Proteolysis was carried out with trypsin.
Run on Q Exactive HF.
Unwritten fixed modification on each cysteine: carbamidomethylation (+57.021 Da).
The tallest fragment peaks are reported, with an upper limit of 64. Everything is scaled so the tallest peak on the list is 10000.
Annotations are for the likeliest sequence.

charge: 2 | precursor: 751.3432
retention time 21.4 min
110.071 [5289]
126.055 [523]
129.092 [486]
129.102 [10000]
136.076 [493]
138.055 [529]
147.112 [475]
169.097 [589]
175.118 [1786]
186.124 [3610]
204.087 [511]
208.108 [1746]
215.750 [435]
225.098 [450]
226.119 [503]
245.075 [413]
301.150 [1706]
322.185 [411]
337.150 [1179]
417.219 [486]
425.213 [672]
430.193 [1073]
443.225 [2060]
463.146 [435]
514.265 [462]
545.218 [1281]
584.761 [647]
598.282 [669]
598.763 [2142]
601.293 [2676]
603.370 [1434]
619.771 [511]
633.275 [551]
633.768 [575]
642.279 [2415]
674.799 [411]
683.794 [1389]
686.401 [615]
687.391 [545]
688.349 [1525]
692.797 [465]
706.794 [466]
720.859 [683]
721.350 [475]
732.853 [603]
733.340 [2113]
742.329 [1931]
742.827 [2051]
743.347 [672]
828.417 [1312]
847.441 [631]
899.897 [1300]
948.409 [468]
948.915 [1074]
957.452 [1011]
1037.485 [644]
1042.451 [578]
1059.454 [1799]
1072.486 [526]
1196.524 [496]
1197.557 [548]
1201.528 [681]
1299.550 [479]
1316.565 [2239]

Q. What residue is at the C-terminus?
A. Valine, symbol V.

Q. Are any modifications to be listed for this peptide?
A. No modification to report.

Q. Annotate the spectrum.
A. 443.225 y4 | 514.265 y5 +A | 601.293 y6 +S | 828.417 y8 +NL | 957.452 y9 +E | 1072.486 y10 +D | 1201.528 y11 +E | 1316.565 y12 +D | 186.124 b2 +GK | 301.150 b3 +D | 430.193 b4 +E | 545.218 b5 +D | 1059.454 b10 | 1196.524 b11 +H | 598.763 b11²⁺ | 642.279 b12²⁺ +S | 692.797 b13²⁺ +T | 425.213 y4-H2O | 1299.550 y12-NH3 | 169.097 b2-NH3 | 633.275 b12-H2O²⁺ | 633.768 b12-NH3²⁺ | 683.794 b13-H2O²⁺ | 742.329 precursor-H2O²⁺ | 742.827 precursor-NH3²⁺ | 225.098 int. HS | 245.075 int. DE | 110.071 H immonium

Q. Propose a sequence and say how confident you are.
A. GKDEDENLSAHSTV 0.99

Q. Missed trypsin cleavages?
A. Missed cleavage count: 1; located after K2.

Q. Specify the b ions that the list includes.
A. b2, b3, b4, b5, b10, b11, b12 and b13.

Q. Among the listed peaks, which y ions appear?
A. y4, y5, y6, y8, y9, y10, y11 and y12.

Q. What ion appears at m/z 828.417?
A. The ion at m/z 828.417 is y8, corresponding to the last 8 residues (NLSAHSTV), charge 1+.